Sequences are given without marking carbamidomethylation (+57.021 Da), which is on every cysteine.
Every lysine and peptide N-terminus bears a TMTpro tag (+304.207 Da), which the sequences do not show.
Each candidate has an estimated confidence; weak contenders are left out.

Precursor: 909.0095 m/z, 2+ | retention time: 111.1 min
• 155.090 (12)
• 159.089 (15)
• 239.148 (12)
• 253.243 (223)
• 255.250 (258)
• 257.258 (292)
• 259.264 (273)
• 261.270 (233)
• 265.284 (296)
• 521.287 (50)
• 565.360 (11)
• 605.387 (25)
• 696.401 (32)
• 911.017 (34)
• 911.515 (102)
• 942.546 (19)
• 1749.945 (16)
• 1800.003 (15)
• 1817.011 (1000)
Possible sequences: {"TDPGTVFVMNK": "probable"}
PTMs: only the fixed ones; Matched intensity: 38%; Cleavages seen: 4 of 10; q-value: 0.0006; Residues whose order the peaks leave open: T1-D2, P3-V6, F7-V8, N10-K11
Identified fragments: y2 at 565.360, y3 at 696.401, y5 at 942.546, b2 at 521.287, prec at 1817.011

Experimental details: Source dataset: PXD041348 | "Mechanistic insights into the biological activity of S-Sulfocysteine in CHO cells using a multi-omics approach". The sample was obtained from Cricetulus griseus. Sample details: run type: fraction series; strain: CHO-K1 GS; material: cells; extract: tryptic peptides, high pH reversed-phase fraction; fraction: fraction 3. Digestion of the proteins employed trypsin. MS used: timsTOF Pro.